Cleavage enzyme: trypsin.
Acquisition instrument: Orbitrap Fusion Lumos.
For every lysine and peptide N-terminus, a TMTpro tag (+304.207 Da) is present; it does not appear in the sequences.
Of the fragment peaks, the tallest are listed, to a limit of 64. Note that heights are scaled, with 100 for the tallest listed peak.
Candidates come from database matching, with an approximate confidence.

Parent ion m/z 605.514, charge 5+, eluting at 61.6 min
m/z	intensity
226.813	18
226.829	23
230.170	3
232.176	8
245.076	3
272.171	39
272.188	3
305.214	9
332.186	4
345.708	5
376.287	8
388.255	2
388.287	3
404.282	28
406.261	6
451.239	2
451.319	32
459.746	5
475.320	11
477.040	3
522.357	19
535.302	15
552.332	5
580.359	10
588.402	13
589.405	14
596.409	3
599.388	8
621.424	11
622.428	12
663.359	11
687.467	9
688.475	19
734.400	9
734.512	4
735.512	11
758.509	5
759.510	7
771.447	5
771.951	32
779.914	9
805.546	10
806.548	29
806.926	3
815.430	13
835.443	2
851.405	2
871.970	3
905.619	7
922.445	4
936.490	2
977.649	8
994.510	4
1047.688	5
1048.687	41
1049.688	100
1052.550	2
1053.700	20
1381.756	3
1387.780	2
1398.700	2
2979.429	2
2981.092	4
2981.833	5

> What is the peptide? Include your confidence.
TEQATTTDELAFTRPYGEQEK
Certainty: 99%
Alternatives: -

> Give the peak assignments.
y1 451.319, b2 535.302, y11^2+ 815.430, b3 663.359, y2 580.359, b4 734.400, y10^2+ 779.914, whole tag 305.214, b1 406.261, y3-H2O^2+ 345.708, y12^2+ 871.970, y11-NH3^2+ 806.926, b5 835.443, b6 936.490

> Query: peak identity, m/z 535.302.
The ion at m/z 535.302 is b2, corresponding to the first 2 residues (TE), charge 1+.